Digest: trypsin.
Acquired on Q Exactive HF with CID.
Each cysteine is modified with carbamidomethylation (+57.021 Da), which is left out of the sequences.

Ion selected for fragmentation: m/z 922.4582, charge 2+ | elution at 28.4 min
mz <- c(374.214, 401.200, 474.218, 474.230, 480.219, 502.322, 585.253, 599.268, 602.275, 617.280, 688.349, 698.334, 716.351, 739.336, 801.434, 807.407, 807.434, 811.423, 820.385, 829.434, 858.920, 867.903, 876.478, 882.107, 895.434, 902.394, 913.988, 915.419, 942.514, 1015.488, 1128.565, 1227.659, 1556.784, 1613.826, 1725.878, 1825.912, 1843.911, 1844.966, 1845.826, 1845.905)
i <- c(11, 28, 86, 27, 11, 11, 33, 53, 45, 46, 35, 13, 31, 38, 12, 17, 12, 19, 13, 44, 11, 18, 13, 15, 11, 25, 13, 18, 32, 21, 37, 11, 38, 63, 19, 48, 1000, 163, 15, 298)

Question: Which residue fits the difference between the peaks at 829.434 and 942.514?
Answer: Delta = 113.080; match: leucine or isoleucine (L/I) (residue mass 113.084).

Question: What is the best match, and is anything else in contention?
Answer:
1. TEGLTDVILYHQPDDK | 0.99

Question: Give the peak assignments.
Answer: 401.200 is b4; 474.218 is y4; 585.253 is y5-NH3; 599.268 is b6-H2O; 602.275 is y5; 617.280 is b6; 688.349 is a7; 698.334 is b7-H2O; 716.351 is b7; 739.336 is y6; 801.434 is a8; 807.407 is y14++; 811.423 is b8-H2O; 829.434 is b8; 902.394 is y7; 942.514 is b9; 1015.488 is y8; 1128.565 is y9; 1227.659 is y10; 1556.784 is y13; 1613.826 is y14; 1843.911 is prec